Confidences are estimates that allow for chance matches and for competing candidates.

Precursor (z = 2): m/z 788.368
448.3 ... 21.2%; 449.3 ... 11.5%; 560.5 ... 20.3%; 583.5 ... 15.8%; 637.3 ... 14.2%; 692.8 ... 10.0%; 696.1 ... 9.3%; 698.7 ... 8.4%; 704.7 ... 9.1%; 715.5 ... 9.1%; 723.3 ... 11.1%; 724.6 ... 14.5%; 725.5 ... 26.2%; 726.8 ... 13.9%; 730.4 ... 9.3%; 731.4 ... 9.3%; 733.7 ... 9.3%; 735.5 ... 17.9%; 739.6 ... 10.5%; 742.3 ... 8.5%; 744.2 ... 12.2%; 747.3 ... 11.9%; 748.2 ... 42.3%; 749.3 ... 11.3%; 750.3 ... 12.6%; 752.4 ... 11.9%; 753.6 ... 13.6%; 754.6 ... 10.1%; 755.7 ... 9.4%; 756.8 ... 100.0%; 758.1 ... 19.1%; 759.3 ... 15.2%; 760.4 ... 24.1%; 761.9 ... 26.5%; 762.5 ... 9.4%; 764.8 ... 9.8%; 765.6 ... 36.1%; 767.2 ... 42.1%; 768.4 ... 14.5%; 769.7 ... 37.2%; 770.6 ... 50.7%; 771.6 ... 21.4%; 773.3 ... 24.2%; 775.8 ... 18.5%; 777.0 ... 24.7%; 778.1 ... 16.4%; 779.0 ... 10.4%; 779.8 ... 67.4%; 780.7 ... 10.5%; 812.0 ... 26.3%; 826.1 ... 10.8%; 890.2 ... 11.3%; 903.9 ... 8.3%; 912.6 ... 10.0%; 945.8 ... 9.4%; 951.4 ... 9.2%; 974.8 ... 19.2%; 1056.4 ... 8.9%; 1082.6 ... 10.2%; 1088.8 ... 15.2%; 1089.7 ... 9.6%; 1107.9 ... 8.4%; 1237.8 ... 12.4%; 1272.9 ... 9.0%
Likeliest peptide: GVM(+15.99)ALNM(+15.99)EDGTLHR 90%
Monoisotopic mass: 1574.7181 Da; Explained intensity: 13%; Bond coverage: 5 of 13; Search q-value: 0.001; Measured neutral mass: 1574.721 Da; Order not fixed by the main ion series: G1-M3, A4-L5, M7-E8, G10-R14
Fragment matches: precursor-H2O 2+ (779.8), y8 (974.8), y5 (583.5), y9 (1088.8), y9 13C (1089.7), y11 (1272.9), y6 (698.7)

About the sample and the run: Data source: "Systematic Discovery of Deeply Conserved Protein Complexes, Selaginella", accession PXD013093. The sample originates from Selaginella moellendorffii. Protease for the digest: trypsin. Instrument used: Orbitrap Fusion Lumos. Fragments were measured at unit resolution, so match them within 0.5 m/z.